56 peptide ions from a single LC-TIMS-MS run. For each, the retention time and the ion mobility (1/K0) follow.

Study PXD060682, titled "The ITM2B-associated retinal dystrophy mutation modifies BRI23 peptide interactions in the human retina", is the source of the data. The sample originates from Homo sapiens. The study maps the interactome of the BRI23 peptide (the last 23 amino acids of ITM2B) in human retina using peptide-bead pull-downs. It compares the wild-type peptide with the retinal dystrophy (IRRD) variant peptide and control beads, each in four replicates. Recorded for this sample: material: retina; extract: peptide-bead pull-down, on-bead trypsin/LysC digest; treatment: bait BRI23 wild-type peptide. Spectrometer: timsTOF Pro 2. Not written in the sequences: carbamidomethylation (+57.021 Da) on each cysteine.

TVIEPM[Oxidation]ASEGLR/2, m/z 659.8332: 23.3 min, 1/K0 0.954
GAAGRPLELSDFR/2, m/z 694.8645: 24.9 min, 1/K0 1.001
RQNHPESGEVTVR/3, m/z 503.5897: 6.2 min, 1/K0 0.814
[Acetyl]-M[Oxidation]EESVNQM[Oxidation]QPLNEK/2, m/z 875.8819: 27.9 min, 1/K0 1.110
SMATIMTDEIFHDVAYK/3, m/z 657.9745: 41.4 min, 1/K0 0.910
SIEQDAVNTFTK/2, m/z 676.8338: 26.7 min, 1/K0 0.951
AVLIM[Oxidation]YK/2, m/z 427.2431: 18.6 min, 1/K0 0.784
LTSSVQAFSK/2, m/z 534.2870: 15.4 min, 1/K0 0.858
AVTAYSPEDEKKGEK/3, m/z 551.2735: 7.3 min, 1/K0 0.789
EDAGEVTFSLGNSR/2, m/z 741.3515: 25.3 min, 1/K0 0.992
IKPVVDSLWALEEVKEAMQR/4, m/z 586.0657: 42.1 min, 1/K0 0.874
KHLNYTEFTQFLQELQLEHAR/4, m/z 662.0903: 40.4 min, 1/K0 0.894
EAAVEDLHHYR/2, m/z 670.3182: 11.0 min, 1/K0 0.991
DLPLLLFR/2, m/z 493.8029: 42.4 min, 1/K0 0.856
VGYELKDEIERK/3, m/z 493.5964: 15.9 min, 1/K0 0.766
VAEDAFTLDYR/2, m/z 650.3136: 28.4 min, 1/K0 0.953
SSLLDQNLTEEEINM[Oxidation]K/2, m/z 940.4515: 32.2 min, 1/K0 1.155
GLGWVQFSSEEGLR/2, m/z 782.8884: 35.8 min, 1/K0 1.020
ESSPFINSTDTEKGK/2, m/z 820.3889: 13.3 min, 1/K0 1.071
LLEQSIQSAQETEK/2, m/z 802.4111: 16.9 min, 1/K0 1.054
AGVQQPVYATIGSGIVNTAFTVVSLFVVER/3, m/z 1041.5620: 42.6 min, 1/K0 1.231
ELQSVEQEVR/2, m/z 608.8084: 15.0 min, 1/K0 0.913
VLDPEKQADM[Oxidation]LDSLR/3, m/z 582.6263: 30.7 min, 1/K0 0.864
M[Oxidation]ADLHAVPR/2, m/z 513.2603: 10.0 min, 1/K0 0.858
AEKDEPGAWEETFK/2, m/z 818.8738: 22.5 min, 1/K0 1.045
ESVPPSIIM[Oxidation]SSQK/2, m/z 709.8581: 24.0 min, 1/K0 1.031
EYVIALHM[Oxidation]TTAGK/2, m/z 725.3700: 19.1 min, 1/K0 1.031
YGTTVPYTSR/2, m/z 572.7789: 14.1 min, 1/K0 0.885
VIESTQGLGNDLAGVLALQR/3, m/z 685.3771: 40.4 min, 1/K0 0.944
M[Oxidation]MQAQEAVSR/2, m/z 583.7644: 8.6 min, 1/K0 0.872
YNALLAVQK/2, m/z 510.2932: 21.8 min, 1/K0 0.851
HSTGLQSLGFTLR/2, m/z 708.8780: 31.1 min, 1/K0 1.013
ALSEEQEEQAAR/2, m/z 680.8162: 9.1 min, 1/K0 0.937
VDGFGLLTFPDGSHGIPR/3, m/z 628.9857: 38.3 min, 1/K0 0.955
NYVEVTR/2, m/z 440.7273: 10.8 min, 1/K0 0.788
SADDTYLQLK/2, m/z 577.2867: 21.8 min, 1/K0 0.908
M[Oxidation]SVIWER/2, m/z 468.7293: 19.9 min, 1/K0 0.807
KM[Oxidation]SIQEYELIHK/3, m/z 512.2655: 17.3 min, 1/K0 0.807
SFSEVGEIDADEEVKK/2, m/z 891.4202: 20.4 min, 1/K0 1.159
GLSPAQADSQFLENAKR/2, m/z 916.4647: 24.6 min, 1/K0 1.214
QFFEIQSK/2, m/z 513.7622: 24.2 min, 1/K0 0.851
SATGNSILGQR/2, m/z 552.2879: 13.7 min, 1/K0 0.868
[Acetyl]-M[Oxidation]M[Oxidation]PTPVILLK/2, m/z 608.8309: 37.1 min, 1/K0 0.982
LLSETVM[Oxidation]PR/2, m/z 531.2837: 14.7 min, 1/K0 0.871
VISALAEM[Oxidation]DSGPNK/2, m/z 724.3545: 25.5 min, 1/K0 0.977
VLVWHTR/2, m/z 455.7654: 16.4 min, 1/K0 0.835
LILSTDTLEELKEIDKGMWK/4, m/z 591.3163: 41.4 min, 1/K0 0.852
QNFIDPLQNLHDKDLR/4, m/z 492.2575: 30.9 min, 1/K0 0.811
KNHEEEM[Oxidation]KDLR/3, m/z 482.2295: 6.6 min, 1/K0 0.772
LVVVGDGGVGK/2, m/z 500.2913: 16.6 min, 1/K0 0.837
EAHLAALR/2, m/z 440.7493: 11.3 min, 1/K0 0.812
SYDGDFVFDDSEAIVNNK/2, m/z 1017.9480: 34.4 min, 1/K0 1.185
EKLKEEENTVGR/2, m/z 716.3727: 6.5 min, 1/K0 0.984
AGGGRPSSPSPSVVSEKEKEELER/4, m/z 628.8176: 14.8 min, 1/K0 0.904
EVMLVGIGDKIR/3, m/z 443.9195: 29.6 min, 1/K0 0.808
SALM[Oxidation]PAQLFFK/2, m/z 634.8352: 37.0 min, 1/K0 0.948